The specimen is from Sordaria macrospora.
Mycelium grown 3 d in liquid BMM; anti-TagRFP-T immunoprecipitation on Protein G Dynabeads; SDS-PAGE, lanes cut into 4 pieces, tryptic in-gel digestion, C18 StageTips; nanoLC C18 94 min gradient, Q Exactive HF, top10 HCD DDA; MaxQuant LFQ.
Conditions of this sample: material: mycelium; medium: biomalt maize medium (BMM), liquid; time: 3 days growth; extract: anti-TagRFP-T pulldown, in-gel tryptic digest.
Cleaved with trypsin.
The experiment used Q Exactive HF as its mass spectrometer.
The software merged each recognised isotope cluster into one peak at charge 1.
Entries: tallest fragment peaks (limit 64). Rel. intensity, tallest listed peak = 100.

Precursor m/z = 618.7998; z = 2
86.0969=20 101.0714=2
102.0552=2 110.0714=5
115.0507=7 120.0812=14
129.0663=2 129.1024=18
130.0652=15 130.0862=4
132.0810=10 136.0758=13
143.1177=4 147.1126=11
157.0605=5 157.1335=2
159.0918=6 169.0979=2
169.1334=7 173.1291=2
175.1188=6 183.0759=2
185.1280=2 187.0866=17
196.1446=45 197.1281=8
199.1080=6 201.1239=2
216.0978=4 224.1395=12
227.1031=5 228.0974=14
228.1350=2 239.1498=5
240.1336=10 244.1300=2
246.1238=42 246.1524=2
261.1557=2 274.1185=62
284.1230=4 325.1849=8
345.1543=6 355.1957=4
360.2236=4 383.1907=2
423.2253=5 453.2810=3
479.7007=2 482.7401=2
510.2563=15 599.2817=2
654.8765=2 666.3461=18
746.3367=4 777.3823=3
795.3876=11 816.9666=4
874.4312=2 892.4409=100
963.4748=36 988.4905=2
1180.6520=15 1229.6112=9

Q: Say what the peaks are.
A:
892.4409 → y8
274.1185 → b2
246.1238 → a2
963.4748 → y9
129.1024 → y1-H2O
666.3461 → y6
510.2563 → y4
120.0812 → immonium F
795.3876 → y7
147.1126 → y1
159.0918 → immonium W
199.1080 → internal-PE-CO
345.1543 → b3
227.1031 → internal-PE
423.2253 → y3
284.1230 → internal-PEG
130.0862 → y1-NH3
777.3823 → y7-H2O
383.1907 → internal-PEGV
874.4312 → y8-H2O
102.0552 → immonium E
244.1300 → internal-GVS
169.0979 → internal-AP

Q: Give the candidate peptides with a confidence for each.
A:
#1 SWAPEGVSFEK | firm

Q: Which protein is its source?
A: serine--tRNA ligase (SMACR_07013, A0A8S8ZA81), residues 142 to 152.

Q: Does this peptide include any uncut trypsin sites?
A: The peptide contains none.

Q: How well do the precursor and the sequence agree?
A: With a calculated m/z of 618.7984, the error comes to +2.3 ppm.